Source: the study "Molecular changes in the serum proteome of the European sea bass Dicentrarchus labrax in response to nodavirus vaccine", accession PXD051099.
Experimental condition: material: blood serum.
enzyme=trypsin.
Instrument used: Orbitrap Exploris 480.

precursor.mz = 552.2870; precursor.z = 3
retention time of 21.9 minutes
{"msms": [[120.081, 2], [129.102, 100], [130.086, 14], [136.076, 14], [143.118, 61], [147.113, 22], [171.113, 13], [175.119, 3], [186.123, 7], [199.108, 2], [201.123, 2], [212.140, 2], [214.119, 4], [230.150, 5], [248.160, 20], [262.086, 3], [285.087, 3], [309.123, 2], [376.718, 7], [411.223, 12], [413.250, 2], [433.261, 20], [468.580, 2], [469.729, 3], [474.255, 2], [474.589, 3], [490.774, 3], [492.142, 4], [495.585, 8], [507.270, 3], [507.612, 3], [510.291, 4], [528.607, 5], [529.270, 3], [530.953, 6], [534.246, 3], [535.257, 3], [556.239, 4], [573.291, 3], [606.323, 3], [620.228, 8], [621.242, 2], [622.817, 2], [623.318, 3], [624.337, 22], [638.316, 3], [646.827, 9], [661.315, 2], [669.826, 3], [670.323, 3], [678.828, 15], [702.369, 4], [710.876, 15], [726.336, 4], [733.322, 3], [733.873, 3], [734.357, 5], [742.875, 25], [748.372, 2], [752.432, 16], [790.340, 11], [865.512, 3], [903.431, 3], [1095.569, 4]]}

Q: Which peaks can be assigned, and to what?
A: 129.102 = y1-H2O; 143.118 = a2; 742.875 = y12++; 147.113 = y1; 624.337 = y5; 433.261 = y7++; 248.160 = y2; 752.432 = y6; 678.828 = y11++; 710.876 = y12-CH4SO++; 130.086 = y1-NH3; 136.076 = Imm-Y; 171.113 = b2; 411.223 = y3; 790.340 = b7; 646.827 = y11-CH4SO++; 495.585 = y12+++; 376.718 = y6++; 186.123 = internal-NV-CO; 530.953 = parent-CH4SO+++; 230.150 = y2-H2O; 528.607 = y13+++; 734.357 = y12-NH3++; 726.336 = b7-CH4SO; 510.291 = y4; 492.142 = internal-NM[Oxidation]DD; 1095.569 = y9; 214.119 = internal-NV; 490.774 = y8++; 865.512 = y7; 573.291 = b10++; 903.431 = b8; 670.323 = y11-H2O++ M+1; 606.323 = y5-H2O; 623.318 = b11++ M+1; 733.873 = y12-H2O++; 669.826 = y11-H2O++; 262.086 = internal-NM[Oxidation]; 622.817 = b11++; 413.250 = b4

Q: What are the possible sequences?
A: AVKNM[Oxidation]DDIKNVYTK (confidence 99%)